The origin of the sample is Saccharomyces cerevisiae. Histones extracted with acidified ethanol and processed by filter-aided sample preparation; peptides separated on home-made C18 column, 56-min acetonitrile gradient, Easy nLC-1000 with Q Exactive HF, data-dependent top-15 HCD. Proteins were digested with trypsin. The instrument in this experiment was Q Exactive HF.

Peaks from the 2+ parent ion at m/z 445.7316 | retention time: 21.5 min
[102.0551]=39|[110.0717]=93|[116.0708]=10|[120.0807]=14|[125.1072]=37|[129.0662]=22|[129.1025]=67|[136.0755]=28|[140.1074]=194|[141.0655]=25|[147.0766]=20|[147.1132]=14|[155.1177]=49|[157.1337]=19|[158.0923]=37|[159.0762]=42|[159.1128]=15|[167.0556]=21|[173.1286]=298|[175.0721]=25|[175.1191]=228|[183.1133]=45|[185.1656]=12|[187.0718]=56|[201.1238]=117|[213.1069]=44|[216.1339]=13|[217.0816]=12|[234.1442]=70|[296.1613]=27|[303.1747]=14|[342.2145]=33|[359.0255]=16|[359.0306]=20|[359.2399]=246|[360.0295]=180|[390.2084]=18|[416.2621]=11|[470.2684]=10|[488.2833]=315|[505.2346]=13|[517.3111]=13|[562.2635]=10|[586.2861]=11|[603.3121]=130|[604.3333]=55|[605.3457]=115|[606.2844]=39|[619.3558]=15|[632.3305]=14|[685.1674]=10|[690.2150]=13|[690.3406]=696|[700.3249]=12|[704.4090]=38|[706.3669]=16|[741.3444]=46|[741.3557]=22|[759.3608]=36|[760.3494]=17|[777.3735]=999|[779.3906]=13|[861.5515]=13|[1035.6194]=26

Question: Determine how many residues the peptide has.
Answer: Residue count: 7.

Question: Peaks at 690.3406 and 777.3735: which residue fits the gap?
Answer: The distance between the peaks is 87.0329, which fits the residue mass of serine (S), 87.0320.

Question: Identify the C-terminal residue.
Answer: Arginine, i.e. R.

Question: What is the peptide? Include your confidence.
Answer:
1. LSSDEK(+56.03)R | 90%

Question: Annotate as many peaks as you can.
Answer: 102.06 [immonium E], 147.08 [int SS-CO], 158.09 [y1-NH3], 173.13 [a2], 175.07 [int SS], 175.12 [y1], 183.11 [b2-H2O], 201.12 [b2], 342.21 [y2-NH3], 359.24 [y2], 470.27 [y3-H2O], 488.28 [y3], 586.29 [y4-NH3], 603.31 [y4], 690.34 [y5], 759.36 [y6-H2O], 760.35 [y6-NH3], 777.37 [y6]

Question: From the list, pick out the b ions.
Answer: b2.

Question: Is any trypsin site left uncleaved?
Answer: No missed sites.

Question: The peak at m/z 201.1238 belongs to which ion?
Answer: m/z: 201.1238 | Ion: b2 | Description: the first 2 residues (LS), charge 1+